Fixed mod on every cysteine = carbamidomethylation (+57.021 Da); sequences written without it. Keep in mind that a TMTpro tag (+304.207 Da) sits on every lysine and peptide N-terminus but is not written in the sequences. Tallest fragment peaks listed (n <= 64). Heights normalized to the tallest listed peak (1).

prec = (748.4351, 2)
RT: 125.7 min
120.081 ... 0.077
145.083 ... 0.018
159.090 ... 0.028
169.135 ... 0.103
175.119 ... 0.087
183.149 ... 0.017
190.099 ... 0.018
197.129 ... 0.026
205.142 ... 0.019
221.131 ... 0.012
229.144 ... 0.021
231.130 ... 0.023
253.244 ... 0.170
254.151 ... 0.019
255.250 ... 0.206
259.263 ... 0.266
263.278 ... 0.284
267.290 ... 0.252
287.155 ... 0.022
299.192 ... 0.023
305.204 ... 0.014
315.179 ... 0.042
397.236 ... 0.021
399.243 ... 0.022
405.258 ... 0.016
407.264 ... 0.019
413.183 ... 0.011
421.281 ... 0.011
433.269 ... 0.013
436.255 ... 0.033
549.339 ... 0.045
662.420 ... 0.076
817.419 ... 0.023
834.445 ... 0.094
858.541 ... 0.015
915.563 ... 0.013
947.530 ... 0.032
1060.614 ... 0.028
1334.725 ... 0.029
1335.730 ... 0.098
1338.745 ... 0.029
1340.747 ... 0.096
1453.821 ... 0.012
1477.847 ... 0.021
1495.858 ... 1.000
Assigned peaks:
120.081,imm(F)
175.119,y1
436.255,b1
549.339,b2
662.420,b3
817.419,y8-NH3
834.445,y8
858.541,b5
915.563,b6
947.530,y9
1060.614,y10
1495.858,precursor
Interpretation: MILPVGASTFR (fairly high)
Molecular formula: C62[13C]7H115N15[15N]2O17S; Calculated monoisotopic mass: 1494.8553 Da; Bond coverage: 6 of 10; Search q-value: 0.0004; Termini: one end was not made by the enzyme; Order not fixed by the main ion series: P4-V5, A7-F10

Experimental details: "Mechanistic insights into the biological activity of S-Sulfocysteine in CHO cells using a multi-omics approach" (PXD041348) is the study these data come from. Derived from Cricetulus griseus. Conditions of this sample: run type: fraction series; strain: CHO-K1 GS; material: cells; extract: tryptic peptides, high pH reversed-phase fraction; fraction: fraction 4. Protein cleavage by trypsin. Instrument: timsTOF Pro.